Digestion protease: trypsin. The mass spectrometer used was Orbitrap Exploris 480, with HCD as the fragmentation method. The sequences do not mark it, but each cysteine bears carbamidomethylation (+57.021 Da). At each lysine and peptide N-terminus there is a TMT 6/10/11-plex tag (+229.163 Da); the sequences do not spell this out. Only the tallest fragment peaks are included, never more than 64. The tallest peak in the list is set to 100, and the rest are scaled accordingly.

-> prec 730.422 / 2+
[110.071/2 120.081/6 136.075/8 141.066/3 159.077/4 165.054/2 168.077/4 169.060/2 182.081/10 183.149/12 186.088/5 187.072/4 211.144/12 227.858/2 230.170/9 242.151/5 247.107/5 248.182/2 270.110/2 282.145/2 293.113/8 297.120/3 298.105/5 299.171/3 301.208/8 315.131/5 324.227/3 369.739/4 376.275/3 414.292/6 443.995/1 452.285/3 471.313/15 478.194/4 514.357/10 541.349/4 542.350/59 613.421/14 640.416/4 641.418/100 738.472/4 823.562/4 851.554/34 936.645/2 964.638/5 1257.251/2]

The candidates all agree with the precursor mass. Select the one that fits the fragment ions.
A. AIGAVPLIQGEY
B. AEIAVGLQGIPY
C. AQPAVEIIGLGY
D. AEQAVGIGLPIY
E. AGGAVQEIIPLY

A fits best. Series b and y, matched ions: 9 for A, 2 for B, 2 for C, 2 for D and 2 for E.

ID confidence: almost certain
Ion assignments: 182.08: y1 | 301.21: b1 | 414.29: b2 | 471.31: b3 | 542.35: b4 | 641.42: b5 | 738.47: b6 | 851.55: b7 | 964.64: b8 | 293.11: y2-18 | 478.19: y4-18 | 514.36: a4 | 613.42: a5 | 823.56: a7 | 936.65: a8 | 159.08: int. GE-28 | 169.06: int. GE-18 | 183.15: int. PL-28 | 186.09: int. QG | 187.07: int. GE | 211.14: int. PL | 242.15: int. IQ | 297.12: int. QGE-18 | 299.17: int. IQG | 315.13: int. QGE | 324.23: int. PLI | 452.29: int. PLIQ | 136.08: Y immonium | 230.17: whole tag